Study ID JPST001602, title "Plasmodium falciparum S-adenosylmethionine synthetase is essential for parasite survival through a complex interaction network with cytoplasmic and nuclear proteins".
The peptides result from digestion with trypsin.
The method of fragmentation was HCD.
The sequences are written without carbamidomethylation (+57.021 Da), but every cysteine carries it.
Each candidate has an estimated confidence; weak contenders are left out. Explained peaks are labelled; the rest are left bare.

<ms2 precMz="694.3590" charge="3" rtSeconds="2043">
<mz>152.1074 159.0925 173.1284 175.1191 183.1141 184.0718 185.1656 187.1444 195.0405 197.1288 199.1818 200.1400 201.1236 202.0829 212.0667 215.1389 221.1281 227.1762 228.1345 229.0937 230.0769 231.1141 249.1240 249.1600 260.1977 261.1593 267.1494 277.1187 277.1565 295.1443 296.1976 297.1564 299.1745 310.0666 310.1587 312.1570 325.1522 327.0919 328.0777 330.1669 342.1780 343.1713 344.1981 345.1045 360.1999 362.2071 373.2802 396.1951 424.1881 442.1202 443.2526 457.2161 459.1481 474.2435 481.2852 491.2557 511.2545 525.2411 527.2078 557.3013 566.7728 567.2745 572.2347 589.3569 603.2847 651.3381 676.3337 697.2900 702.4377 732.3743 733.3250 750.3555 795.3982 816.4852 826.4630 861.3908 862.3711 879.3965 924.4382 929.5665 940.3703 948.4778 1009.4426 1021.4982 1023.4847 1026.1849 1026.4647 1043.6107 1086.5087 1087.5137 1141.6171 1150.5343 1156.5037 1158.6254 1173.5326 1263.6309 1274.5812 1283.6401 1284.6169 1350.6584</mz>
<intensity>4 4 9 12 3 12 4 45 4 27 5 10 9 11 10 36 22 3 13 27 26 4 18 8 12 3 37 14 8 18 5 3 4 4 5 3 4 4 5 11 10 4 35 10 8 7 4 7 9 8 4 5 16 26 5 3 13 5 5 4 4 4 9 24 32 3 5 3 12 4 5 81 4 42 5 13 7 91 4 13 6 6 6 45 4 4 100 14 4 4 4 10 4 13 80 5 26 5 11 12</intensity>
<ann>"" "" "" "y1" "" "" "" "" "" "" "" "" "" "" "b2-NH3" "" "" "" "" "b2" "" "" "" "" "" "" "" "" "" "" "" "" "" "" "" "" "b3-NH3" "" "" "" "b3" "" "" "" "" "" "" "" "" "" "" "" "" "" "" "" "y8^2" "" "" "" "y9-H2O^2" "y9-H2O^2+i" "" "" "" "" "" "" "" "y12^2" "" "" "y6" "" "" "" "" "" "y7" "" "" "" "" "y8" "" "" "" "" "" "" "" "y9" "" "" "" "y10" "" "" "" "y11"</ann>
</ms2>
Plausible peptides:
1) NNIYLISLEPEEESFKR - 90%
Modified residues: none; Elemental formula: C93H145N23O31; Error: +3.6 ppm; Explained intensity: 12%